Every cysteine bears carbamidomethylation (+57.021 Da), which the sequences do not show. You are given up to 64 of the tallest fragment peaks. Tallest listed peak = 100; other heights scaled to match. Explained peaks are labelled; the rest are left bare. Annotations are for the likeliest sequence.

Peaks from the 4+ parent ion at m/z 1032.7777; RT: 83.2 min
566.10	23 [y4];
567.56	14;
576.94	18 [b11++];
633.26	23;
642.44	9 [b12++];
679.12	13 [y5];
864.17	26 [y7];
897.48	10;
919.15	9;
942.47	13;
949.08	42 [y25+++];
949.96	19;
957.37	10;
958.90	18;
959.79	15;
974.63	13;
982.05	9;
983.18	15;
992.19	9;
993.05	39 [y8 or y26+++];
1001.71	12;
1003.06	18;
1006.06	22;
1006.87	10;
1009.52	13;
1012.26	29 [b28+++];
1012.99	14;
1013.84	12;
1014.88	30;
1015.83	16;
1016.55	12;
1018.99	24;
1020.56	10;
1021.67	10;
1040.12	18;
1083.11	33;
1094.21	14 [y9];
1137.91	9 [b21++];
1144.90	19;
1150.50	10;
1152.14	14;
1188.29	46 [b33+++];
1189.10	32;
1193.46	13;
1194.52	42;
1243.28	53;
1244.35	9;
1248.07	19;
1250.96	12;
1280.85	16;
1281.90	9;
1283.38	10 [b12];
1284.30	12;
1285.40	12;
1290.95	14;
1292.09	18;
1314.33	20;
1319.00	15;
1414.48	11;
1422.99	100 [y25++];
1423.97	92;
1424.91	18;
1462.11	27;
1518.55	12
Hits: {"KGSITQIPILTMPN(+0.98)DDITHPTPDLTGYITEGQIYIDR": "40%"}

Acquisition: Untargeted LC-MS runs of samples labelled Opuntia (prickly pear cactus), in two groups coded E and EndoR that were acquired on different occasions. For digestion, trypsin was used. Fragmentation: CID. The fragment scans are low resolution (about ±0.5 m/z).